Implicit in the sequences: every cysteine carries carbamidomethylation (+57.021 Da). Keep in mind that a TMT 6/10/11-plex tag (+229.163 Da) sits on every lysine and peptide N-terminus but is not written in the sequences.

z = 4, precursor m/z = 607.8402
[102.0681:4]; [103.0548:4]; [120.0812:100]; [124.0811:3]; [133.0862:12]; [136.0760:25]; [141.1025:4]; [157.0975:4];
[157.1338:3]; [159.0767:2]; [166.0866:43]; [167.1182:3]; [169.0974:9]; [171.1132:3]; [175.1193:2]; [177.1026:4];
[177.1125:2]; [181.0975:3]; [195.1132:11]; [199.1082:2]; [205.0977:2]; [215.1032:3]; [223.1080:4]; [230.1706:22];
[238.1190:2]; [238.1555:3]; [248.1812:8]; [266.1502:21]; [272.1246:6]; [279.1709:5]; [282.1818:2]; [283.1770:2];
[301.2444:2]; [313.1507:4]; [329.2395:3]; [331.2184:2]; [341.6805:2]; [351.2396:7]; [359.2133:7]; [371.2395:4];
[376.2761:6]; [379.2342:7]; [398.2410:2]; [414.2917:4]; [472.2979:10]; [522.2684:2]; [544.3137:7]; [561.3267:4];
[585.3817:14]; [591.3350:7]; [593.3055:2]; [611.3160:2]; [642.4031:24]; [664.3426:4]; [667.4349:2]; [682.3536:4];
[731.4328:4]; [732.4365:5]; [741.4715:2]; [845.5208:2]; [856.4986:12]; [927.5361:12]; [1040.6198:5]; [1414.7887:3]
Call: EILGVDALYPTGGLGGAAPPAIF
Assignment confidence: 0.50
Competing matches: ELLGVDALYPTGGLGGAAPPAIF 0.50
Fragment ions (first sequence): 166.0866: y1, 279.1709: y2, 544.3137: y5, 359.2133: b1, 472.2979: b2, 585.3817: b3, 642.4031: b4, 741.4715: b5, 856.4986: b6, 927.5361: b7, 1040.6198: b8, 331.2184: a1, 141.1025: int. AP-CO, 157.0975: int. GV, 159.0767: int. TG, 167.1182: int. PP-CO, 169.0974: int. AP, 171.1132: int. LG, 181.0975: int. PT-H2O, 195.1132: int. PP, 199.1082: int. PT, 215.1032: int. VD, 266.1502: int. APP, 272.1246: int. GVD, 282.1818: int. PAI, 313.1507: int. PTGG, 379.2342: int. PPAI, 120.0812: imm(F), 136.0760: imm(Y), 230.1706: intact tag

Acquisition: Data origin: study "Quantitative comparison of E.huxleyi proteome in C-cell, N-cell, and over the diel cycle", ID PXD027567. Source organism: Emiliania huxleyi. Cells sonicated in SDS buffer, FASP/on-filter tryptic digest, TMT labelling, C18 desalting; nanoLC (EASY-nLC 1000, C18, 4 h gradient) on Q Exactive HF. Cleavage enzyme: trypsin. Precursors were fragmented using HCD; instrument: Q Exactive HF.